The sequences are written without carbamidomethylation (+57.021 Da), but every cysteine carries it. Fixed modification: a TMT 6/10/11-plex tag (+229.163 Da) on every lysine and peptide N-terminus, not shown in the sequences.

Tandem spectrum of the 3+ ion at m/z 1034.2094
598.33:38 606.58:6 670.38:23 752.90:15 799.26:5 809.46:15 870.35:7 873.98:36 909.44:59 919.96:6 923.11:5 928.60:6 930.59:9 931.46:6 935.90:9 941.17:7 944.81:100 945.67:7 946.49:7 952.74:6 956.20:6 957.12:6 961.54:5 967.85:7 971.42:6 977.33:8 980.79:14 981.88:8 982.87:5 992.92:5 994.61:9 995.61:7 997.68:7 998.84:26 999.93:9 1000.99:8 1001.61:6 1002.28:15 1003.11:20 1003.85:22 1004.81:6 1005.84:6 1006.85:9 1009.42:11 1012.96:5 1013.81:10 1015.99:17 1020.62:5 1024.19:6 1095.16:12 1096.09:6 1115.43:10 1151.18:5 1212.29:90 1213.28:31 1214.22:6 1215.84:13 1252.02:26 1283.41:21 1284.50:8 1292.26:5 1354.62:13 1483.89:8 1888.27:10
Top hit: RPDPEAEAPPAGSIEAAPSSAAEPVIVSR (confidence 90%)
Modified residues: only the fixed ones
Formula: C131[13C]4H219N36[15N]O46
Mass error: +0.8 ppm
Cleavages seen: 12 of 28
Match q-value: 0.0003
From protein: OTU domain-containing protein 1 (OTUD1, Q5VV17)
Location: 254-282
Species: Homo sapiens
Peaks accounted for:
598.33 38 b3
606.58 6 none
670.38 23 y6
752.90 15 b13 2+
799.26 5 y7
809.46 15 b14 2+
870.35 7 y8
873.98 36 b15 2+
909.44 59 b16 2+
919.96 6 none
923.11 5 none
928.60 6 none
930.59 9 none
931.46 6 none
935.90 9 b17-H2O 2+
941.17 7 none
944.81 100 b17 2+
945.67 7 none
946.49 7 none
952.74 6 none
956.20 6 none
957.12 6 none
961.54 5 none
967.85 7 none
971.42 6 none
977.33 8 none
980.79 14 none
981.88 8 none
982.87 5 none
992.92 5 none
994.61 9 y21-H2O 2+
995.61 7 none
997.68 7 none
998.84 26 none
999.93 9 none
1000.99 8 none
1001.61 6 none
1002.28 15 none
1003.11 20 none
1003.85 22 y21 2+
1004.81 6 none
1005.84 6 none
1006.85 9 none
1009.42 11 none
1012.96 5 none
1013.81 10 none
1015.99 17 none
1020.62 5 none
1024.19 6 b7
1095.16 12 none
1096.09 6 none
1115.43 10 y11
1151.18 5 none
1212.29 90 y12
1213.28 31 y12 isotope
1214.22 6 none
1215.84 13 b23 2+
1252.02 26 y26 2+
1283.41 21 y13
1284.50 8 y13 isotope
1292.26 5 none
1354.62 13 y14
1483.89 8 none
1888.27 10 none

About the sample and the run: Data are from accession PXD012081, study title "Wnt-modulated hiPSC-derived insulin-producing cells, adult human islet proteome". Species sampled: Homo sapiens. Recorded for this sample: run type: fraction series; material: hiPSC-derived pancreatic endocrine cells and adult pancreatic islets (mixed in TMT pool); extract: basic pH reversed-phase peptide fraction. Protein digestion was performed with trypsin. Measured on Orbitrap Fusion (CID). Fragment masses are of low resolution, good to about 0.5 m/z.